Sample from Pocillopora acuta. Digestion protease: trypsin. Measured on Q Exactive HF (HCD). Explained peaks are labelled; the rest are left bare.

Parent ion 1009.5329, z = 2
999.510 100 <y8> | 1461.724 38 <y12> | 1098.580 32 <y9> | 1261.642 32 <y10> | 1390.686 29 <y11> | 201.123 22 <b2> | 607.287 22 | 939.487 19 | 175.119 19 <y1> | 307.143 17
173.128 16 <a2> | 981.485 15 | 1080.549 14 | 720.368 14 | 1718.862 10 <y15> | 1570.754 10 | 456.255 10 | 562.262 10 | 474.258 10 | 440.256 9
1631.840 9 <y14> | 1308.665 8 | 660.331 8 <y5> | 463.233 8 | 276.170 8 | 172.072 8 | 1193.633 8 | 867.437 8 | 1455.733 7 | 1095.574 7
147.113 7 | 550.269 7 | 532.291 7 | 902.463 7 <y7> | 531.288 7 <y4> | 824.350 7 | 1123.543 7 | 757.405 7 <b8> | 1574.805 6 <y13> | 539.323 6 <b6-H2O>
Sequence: TVVSGLAEYVPLEELQDR
Match confidence: 0.90
Could also be: none close
Mods: none
Chemical formula: C89H144N22O31
Explained intensity: 58%
Bonds covered: 13 of 17
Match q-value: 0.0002
Neutral mass: 2017.051 Da